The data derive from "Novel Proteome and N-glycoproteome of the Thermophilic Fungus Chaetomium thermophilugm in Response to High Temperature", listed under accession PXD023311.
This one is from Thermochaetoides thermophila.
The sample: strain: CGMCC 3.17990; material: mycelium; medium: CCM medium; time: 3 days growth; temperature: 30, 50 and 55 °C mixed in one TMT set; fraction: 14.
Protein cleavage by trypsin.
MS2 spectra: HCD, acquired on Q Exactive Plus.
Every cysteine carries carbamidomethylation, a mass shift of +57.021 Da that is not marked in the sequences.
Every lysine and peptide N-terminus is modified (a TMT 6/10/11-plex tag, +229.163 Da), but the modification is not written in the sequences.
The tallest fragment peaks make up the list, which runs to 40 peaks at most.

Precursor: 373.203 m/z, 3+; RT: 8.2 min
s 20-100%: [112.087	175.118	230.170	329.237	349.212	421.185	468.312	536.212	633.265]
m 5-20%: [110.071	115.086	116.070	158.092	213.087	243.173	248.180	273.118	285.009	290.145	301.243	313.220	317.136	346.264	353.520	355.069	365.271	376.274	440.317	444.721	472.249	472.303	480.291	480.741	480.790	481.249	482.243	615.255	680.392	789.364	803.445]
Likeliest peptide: VRPDMDR
Confidence: 99%
Close rivals: n/a
Formula: C43[13C]4H81N14[15N]O14S | Calculated monoisotopic mass: 1116.5913 Da | Intensity explained: 68% | Bond coverage: 6 of 6 | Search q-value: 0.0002 | Measured neutral mass: 1116.587 Da | Order taken from the database: none
Interpreted peaks: 112.087 is imm. R-NH3, 158.092 is y1-NH3, 175.118 is y1, 213.087 is internal PD, 230.170 is whole tag, 243.173 is b2^2, 273.118 is y2-NH3, 290.145 is y2, 301.243 is a1, 317.136 is y5^2, 329.237 is b1, 349.212 is b4^2, 421.185 is y3, 468.312 is b2-NH3, 472.249 is b6^2, 536.212 is y4, 615.255 is y5-H2O, 633.265 is y5, 680.392 is b4-NH3, 789.364 is y6